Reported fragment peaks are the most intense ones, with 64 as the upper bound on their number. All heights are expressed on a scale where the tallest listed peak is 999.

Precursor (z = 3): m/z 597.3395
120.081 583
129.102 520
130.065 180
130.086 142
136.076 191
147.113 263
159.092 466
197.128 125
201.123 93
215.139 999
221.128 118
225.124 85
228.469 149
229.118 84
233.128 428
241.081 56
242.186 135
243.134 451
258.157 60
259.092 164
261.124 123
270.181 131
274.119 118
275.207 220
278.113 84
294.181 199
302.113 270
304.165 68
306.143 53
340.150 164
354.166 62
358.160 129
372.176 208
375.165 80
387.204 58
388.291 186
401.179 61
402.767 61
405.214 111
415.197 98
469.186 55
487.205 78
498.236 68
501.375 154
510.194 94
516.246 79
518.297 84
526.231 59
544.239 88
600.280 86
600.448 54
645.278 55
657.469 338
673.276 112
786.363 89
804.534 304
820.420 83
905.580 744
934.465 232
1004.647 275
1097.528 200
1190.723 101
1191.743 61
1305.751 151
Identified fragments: y1 = 147.113; y2 = 275.207; y3 = 388.291; y4 = 501.375; y5 = 600.448; y6 = 657.469; y7 = 804.534; y7^2 = 402.767; y8 = 905.580; y9 = 1004.647; y10 = 1190.723; y11 = 1305.751; b2 = 243.134; b3 = 372.176; b5 = 600.280; b6 = 786.363; y1-H2O = 129.102; y1-NH3 = 130.086; b2-H2O = 225.124; b3-H2O = 354.166; a2 = 215.139; VT internal = 201.123; ID internal = 229.118; EE-H2O internal = 241.081; LK internal = 242.186; EE internal = 259.092; GVI internal = 270.181; DW-CO internal = 274.119; DW internal = 302.113; FGV internal = 304.165; TFG internal = 306.143; EID-H2O internal = 340.150; EID internal = 358.160; WVT internal = 387.204; DWV internal = 401.179; VTFG internal = 405.214; IDW internal = 415.197; EEID internal = 487.205; EIDW internal = 544.239; imm(F) = 120.081; imm(W) = 159.092
Peptide call: LEEIDWVTFGVILKK (prob. 99%)
PTMs: none; Formula: C86H136N18O23; Calculated monoisotopic mass: 1789.0026 Da; Matched intensity: 74%; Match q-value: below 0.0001; Source protein: Protein MCM10 homolog (MCM10, Q7L590); Position in protein: 289-303; Species: Homo sapiens; Order not shown by the fragments: L1-E2

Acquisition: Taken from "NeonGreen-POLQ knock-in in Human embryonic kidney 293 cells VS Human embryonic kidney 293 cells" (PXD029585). This one is from Homo sapiens. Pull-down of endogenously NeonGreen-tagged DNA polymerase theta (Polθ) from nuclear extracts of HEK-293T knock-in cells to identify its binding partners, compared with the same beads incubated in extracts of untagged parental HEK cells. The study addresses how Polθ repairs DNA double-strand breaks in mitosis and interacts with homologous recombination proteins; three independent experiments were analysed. The enzyme used for digestion was trypsin. The instrument was Orbitrap Exploris 480, and the fragmentation method was HCD.